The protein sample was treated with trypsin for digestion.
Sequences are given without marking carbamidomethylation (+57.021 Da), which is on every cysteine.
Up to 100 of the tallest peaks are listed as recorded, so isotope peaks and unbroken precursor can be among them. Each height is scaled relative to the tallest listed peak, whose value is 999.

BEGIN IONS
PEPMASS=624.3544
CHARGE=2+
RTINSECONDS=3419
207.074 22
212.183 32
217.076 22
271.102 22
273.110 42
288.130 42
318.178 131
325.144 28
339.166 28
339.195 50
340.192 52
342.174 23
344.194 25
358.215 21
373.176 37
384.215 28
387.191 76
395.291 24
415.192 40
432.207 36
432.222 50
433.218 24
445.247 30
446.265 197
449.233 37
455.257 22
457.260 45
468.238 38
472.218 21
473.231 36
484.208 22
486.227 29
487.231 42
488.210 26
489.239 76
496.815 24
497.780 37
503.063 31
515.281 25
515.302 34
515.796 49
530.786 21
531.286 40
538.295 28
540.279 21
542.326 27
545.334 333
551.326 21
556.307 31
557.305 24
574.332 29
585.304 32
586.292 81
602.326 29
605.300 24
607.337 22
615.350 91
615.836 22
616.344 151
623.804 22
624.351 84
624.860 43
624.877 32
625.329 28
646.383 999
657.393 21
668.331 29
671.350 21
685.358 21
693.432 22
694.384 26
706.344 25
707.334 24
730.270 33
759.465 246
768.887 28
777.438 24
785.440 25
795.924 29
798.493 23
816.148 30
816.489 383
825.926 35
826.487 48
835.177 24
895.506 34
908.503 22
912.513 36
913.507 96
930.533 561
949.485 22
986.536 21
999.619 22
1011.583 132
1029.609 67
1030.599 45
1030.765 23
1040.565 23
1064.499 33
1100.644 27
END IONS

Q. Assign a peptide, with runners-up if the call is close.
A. {"FAVNGLTVSLAR": "99%"}

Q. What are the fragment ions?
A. y6 = 646.383; y9 = 930.533; y8 = 816.489; y5 = 545.334; y7 = 759.465; y4 = 446.265; y10-H2O = 1011.583; b3 = 318.178; y9-NH3 = 913.507; precursor-H2O^2 = 615.350; precursor^2 = 624.351; b5 = 489.239; y10 = 1029.609; b4 = 432.222; y9-NH3^2 = 457.260; b4-NH3 = 415.192; y9-H2O = 912.513; y10^2 = 515.302; b6-NH3 = 585.304; a6 = 574.332; b6 = 602.326; y11 = 1100.644; internal AVNG = 342.174; y8-H2O = 798.493; precursor-NH3^2 = 615.836; b5-NH3 = 472.218; b7-H2O = 685.358

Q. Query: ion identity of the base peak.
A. The peak at m/z 646.383 is the ion y6, which here means the last 6 residues (TVSLAR), charge 1+.

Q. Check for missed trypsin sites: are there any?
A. Missed cleavages: none.

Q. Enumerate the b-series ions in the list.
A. b3, b4, b5 and b6.

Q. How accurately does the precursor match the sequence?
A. The expected m/z is 624.3590, making the error -7.3 ppm.